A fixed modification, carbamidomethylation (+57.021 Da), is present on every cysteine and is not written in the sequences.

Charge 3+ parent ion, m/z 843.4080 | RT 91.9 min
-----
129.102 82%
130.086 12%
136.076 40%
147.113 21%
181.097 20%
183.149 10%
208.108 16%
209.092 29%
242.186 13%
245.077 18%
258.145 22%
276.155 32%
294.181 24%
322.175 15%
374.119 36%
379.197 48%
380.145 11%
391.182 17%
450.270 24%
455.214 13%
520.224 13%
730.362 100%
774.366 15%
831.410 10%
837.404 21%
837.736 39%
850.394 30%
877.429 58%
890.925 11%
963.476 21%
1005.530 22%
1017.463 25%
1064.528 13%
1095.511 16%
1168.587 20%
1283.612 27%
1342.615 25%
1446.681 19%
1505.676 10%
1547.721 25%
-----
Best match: QPIGVDEEITYDYKFPLEDEK
Probability: 0.99
Mods: none | Error: +0.6 ppm | Explained intensity: 90% | Backbone bonds with an ion: 13 of 20 | Protein's organism: Trichoplusia ni | Order taken from the database: Q1-I3, G4-V5, D6-I9, P16-L17
Peak identities: 147.11 -> y1+, 276.16 -> y2+, 391.18 -> y3+, 520.22 -> y4+, 730.36 -> y6+, 877.43 -> y7+, 1005.53 -> y8+, 1168.59 -> y9+, 1283.61 -> y10+, 1446.68 -> y11+, 1547.72 -> y12+, 774.37 -> y12++, 1017.46 -> y16++, 1095.51 -> y18++, 129.10 -> y1-H2O+, 130.09 -> y1-NH3+, 258.15 -> y2-H2O+, 208.11 -> b2-H2O+, 209.09 -> b2-NH3+, 322.18 -> b3-NH3+, 379.20 -> b4-NH3+, 850.39 -> b8-H2O+, 963.48 -> b9-H2O+, 1064.53 -> b10-H2O+, 1342.62 -> b12-H2O+, 1505.68 -> b13-H2O+, 890.93 -> b15-H2O++, 837.40 -> precursor-H2O+++, 837.74 -> precursor-NH3+++, 245.08 -> int. DE, 374.12 -> int. DEE, 380.15 -> int. TYD, 455.21 -> int. PLED, 136.08 -> Y immonium

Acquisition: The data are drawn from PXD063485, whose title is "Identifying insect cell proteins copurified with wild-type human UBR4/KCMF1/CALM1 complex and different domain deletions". The sample originates from Trichoplusia ni. Sample conditions: strain: High Five cells; material: purified recombinant human UBR4/KCMF1/CALM1 complex with copurified insect proteins; extract: HisTrap affinity and size-exclusion purification. The protease used was trypsin. Fragment spectra were generated by HCD and measured on Orbitrap Exploris 480.